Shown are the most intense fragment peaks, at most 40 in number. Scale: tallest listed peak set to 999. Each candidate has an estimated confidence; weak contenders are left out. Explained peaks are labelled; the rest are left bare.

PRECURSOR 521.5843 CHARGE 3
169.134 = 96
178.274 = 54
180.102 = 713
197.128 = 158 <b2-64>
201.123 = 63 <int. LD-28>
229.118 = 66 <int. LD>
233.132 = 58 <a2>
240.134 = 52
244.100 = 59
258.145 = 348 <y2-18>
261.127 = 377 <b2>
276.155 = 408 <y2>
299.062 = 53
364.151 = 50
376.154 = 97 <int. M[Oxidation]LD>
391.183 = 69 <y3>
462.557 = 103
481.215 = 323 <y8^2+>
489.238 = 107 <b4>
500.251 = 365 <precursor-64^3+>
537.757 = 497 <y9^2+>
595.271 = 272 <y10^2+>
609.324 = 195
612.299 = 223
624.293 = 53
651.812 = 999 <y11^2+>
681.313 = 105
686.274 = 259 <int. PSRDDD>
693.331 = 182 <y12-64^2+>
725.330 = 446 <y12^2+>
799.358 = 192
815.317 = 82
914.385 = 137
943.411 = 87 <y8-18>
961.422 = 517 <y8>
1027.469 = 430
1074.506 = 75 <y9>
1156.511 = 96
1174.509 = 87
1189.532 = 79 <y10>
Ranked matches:
1) LM[Oxidation]LDIPSRDDDEK | 99%
Mods: oxidation on M2
Molecular formula: C64H107N17O26S
Matched intensity: 68%
Bonds covered: 7 of 12
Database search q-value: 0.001
Taxon: Saccharomyces cerevisiae
Measured neutral mass: 1561.731 Da
Peptide ends: one end was not made by the enzyme

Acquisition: Origin (species): Saccharomyces cerevisiae. Digestion of the proteins employed trypsin. Acquired on Orbitrap Fusion Lumos.